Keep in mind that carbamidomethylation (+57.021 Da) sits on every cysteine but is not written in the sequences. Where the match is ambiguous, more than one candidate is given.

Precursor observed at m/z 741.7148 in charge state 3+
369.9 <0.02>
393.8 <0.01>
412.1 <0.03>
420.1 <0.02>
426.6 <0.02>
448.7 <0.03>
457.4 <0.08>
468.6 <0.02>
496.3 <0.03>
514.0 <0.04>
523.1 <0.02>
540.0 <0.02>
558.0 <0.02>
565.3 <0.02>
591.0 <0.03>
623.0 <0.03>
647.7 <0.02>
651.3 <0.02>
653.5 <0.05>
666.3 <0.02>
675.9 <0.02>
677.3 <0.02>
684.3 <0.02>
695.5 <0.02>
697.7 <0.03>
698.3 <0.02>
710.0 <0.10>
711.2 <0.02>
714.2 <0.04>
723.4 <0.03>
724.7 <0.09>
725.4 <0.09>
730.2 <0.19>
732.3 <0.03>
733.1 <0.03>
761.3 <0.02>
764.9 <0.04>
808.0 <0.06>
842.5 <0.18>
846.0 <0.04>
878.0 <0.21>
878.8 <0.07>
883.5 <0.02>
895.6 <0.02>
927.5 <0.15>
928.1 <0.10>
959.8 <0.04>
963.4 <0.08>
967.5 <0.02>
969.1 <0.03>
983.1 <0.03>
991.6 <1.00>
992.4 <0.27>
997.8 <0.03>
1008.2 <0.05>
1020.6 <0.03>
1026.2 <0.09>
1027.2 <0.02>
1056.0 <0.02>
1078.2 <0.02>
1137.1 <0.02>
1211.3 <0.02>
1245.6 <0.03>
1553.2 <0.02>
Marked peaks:
mz,ion
591.0,y12++
842.5,y17++
878.0,y18++ +A
927.5,y19++ +V
991.6,y21++ +GA
Likeliest peptide: IQGAVAGVM[+15.9949]ISASHNPAGDNGIK
How sure: strong
Modified residues: oxidation on M9
Mass error: +5.0 ppm
Matched intensity: 39%
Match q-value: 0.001
Source protein: Phosphoglucosamine mutase (glmM, A0A2T5INY0)
Residues: 91-113
Species: Trichococcus patagoniensis
Residues whose order the peaks leave open: I1-Q2, G3-A4, G7-S11, A12-K23

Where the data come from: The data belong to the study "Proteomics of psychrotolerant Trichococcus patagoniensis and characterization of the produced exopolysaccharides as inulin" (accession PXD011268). Biological source: Trichococcus patagoniensis. Recorded for this sample: strain: DSM 18806T; material: cells; treatment: growth at 0 °C; extract: French press lysate, in-gel tryptic digest; fraction: gel slice c. Proteolytic enzyme: trypsin. Instrument = LTQ Orbitrap; fragmentation = CID. Fragment m/z values are accurate only to about 0.5.